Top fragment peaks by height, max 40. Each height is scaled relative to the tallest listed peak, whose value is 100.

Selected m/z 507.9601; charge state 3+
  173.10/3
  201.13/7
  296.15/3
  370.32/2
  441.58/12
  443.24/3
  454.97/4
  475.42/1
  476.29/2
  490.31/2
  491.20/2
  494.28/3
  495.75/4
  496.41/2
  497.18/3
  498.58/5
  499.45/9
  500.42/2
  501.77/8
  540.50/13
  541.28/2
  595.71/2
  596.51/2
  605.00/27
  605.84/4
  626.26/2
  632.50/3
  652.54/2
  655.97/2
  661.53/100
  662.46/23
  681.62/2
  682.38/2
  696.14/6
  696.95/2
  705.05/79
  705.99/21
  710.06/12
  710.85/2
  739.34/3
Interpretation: ISIEGIGILENHVK (confidence 0.99)
Modified residues: none
Chemical formula: C68H116N18O21
Precursor error: +1.5 ppm
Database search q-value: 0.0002
Protein match: Fumarylacetoacetase-like C-terminal domain-containing protein (KP509_13G016700, A0A8T2TFV7)
Position in protein: 378-391
Protein's organism: Ceratopteris richardii
Ion assignments:
497.18: y4
626.26: y5
739.34: y6
540.50: y10(2+)
605.00: y11(2+)
661.53: y12(2+)
441.58: y12(3+)
705.05: y13(2+)
201.13: b2
443.24: b4
296.15: b3-18
173.10: a2

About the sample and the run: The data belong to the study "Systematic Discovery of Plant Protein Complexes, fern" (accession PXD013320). The sample originates from Ceratopteris richardii. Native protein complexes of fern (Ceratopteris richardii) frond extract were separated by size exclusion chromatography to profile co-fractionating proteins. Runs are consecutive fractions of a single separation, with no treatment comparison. Sample details: run type: fraction series; material: frond extract; extract: native extract, size exclusion chromatography. Digest: trypsin. Source instrument: Orbitrap Fusion. Fragment m/z values are accurate only to about 0.5.